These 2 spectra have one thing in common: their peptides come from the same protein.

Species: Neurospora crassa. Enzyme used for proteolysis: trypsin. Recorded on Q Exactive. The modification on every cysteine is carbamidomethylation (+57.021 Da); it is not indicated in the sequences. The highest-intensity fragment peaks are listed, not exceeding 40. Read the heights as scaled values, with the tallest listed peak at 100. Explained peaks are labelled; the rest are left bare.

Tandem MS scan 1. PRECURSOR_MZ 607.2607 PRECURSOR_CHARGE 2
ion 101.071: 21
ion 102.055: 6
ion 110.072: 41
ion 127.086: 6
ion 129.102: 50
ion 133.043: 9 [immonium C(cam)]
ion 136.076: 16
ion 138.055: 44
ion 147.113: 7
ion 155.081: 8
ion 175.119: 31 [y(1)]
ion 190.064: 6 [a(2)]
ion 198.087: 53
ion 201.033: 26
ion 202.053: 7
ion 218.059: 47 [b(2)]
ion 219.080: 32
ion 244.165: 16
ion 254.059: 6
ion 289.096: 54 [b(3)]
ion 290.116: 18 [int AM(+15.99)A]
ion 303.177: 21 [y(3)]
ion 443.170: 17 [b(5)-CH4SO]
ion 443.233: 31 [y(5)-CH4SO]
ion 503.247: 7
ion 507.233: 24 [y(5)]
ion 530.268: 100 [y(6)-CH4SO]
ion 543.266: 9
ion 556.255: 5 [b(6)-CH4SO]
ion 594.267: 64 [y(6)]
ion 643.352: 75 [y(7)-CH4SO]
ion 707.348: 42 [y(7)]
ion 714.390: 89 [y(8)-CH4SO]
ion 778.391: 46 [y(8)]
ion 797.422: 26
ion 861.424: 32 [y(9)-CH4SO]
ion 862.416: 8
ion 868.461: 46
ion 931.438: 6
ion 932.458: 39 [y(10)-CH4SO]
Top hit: GCAM(+15.99)ALSGM(+15.99)GAR - 0.99

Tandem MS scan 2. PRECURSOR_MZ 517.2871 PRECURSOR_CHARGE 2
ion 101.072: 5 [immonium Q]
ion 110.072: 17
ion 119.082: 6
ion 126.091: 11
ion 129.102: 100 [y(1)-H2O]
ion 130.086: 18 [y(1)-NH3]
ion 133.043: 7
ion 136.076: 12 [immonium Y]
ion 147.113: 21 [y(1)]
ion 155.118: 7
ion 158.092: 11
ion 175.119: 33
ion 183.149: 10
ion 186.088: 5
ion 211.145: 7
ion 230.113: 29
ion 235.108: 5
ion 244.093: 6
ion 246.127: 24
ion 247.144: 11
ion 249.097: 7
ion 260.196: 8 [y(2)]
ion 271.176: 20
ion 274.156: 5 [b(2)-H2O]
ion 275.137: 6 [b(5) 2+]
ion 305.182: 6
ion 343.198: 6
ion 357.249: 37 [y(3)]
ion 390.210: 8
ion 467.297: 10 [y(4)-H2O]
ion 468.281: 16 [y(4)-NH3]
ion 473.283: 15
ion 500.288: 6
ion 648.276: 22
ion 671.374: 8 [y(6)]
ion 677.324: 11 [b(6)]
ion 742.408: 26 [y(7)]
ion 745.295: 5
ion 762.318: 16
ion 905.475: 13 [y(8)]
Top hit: KYAADQPLK - 0.99

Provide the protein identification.
Adenosylhomocysteinase (cys-18, V5INR2).

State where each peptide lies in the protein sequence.
KYAADQPLK (39-47), GCAMALSGMGAR (230-241).

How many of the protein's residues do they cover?
The sequence coverage is 21 of 449 residues, equal to 5%.